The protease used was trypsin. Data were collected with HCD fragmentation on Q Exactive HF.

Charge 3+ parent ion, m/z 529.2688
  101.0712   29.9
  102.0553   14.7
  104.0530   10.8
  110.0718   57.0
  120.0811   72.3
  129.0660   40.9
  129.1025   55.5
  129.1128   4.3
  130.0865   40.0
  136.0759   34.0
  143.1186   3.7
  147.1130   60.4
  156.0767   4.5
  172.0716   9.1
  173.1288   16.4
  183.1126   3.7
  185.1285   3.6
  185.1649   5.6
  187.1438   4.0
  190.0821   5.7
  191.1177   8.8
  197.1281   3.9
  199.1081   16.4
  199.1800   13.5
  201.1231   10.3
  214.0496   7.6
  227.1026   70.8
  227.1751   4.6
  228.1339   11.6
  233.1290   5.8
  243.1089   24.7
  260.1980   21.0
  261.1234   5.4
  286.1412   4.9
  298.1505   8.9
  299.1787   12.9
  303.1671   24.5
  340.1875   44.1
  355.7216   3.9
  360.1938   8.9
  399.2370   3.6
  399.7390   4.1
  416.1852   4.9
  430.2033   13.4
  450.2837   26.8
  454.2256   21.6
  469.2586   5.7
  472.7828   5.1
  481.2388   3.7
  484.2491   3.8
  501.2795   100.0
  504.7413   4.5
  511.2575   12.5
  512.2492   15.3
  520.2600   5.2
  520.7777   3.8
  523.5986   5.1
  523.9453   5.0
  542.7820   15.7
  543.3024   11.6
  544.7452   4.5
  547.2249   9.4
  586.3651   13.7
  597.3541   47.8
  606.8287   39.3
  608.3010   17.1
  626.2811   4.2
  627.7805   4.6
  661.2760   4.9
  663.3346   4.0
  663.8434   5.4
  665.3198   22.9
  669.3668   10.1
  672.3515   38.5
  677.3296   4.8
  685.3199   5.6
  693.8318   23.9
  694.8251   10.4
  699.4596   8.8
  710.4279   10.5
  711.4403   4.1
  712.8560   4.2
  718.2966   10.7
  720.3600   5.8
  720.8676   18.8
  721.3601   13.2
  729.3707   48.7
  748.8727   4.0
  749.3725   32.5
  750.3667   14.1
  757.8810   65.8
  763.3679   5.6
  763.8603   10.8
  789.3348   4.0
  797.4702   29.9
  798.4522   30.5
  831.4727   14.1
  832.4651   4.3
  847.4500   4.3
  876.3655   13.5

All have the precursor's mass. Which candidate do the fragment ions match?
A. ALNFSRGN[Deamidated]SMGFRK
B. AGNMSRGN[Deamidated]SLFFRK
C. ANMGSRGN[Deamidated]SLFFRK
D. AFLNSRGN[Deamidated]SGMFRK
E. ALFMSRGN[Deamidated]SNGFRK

B, AGNMSRGN[Deamidated]SLFFRK.

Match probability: 90%
Ion assignments: [(101.0712, "a2"), (104.0530, "imm M"), (120.0811, "imm F"), (129.0660, "b2"), (129.1025, "y1-H2O"), (129.1128, "imm R"), (130.0865, "y1-NH3"), (147.1130, "y1"), (172.0716, "int(GN)"), (173.1288, "int(SL-CO)"), (183.1126, "int(SL-H2O)"), (201.1231, "int(SL)"), (243.1089, "b3"), (299.1787, "y4^2+"), (355.7216, "y5^2+"), (399.2370, "y6^2+"), (450.2837, "y3"), (523.5986, "precursor-NH3^3+"), (597.3541, "y4"), (606.8287, "y10^2+"), (672.3515, "y11^2+"), (729.3707, "y12^2+"), (748.8727, "y13-H2O^2+"), (749.3725, "y13-NH3^2+"), (757.8810, "y13^2+"), (789.3348, "b8"), (797.4702, "y6"), (876.3655, "b9")]